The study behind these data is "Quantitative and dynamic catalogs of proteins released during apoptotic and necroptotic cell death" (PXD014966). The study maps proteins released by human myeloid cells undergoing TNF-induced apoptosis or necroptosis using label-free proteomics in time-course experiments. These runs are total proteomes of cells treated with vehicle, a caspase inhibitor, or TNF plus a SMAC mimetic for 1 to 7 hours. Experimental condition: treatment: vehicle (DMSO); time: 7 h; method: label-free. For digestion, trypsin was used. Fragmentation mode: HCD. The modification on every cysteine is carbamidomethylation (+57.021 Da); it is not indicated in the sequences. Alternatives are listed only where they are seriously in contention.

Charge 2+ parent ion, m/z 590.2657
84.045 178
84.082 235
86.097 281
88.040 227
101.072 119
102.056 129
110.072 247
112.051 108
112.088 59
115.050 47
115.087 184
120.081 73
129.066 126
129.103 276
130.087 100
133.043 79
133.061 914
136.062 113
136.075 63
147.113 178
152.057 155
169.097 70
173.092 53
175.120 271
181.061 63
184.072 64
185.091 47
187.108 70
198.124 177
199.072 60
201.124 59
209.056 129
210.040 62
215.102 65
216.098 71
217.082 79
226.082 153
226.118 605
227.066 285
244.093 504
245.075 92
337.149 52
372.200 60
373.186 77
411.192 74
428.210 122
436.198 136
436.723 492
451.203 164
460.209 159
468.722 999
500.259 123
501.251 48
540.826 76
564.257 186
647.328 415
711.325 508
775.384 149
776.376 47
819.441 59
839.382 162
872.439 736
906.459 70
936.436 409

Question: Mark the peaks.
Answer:
m/z 84.045: Imm-Q-NH3
m/z 88.040: a1+
m/z 101.072: Imm-Q
m/z 112.088: Imm-R-NH3
m/z 120.081: Imm-F
m/z 175.120: y1+
m/z 216.098: a2+
m/z 226.082: b2-H2O+
m/z 227.066: b2-NH3+
m/z 244.093: b2+
m/z 372.200: y3-CH4SO+
m/z 373.186: int(PQF)
m/z 436.198: y3+
m/z 436.723: y7-CH4SO++
m/z 460.209: y7-NH3++
m/z 468.722: y7++
m/z 500.259: y4-CH4SO+
m/z 564.257: y4+
m/z 647.328: y5-CH4SO+
m/z 711.325: y5+
m/z 775.384: y6-CH4SO+
m/z 839.382: y6+
m/z 872.439: y7-CH4SO+
m/z 936.436: y7+

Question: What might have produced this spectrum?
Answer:
* DQPQFQNM[Oxidation]R, probability 99%